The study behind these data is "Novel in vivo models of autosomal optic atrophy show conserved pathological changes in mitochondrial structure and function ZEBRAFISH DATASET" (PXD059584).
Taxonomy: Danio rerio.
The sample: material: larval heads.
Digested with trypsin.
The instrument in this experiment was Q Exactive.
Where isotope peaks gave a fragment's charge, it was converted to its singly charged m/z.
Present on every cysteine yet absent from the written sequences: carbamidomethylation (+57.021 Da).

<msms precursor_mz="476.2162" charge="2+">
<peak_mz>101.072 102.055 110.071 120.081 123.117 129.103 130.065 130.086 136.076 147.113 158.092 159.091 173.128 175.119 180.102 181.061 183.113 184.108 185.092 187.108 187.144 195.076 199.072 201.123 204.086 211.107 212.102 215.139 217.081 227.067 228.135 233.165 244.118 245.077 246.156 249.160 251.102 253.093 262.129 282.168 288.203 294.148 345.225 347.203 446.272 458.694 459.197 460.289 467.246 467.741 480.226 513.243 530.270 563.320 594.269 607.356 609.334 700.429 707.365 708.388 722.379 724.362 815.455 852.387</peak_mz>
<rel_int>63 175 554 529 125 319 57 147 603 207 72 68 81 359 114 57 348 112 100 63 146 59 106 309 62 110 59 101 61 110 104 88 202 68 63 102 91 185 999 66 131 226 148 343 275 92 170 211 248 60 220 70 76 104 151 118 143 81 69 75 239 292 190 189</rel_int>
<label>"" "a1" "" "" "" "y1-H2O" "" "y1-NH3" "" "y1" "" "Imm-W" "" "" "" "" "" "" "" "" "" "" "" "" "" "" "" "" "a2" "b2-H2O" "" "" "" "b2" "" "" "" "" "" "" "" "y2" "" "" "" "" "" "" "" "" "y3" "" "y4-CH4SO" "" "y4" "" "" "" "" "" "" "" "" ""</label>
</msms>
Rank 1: EDLNWM[Oxidation]K
Conf.: 90%
Modified residues: oxidation on M6
Chemical formula: C41H62N10O14S
Theoretical neutral mass: 950.4168 Da
Mass error: +1.1 ppm
Intensity explained: 16%
From protein: Nebulin isoform X1 (neb, A0AC58GGB3)
Location: 4329-4335
Order taken from the database: E1-D2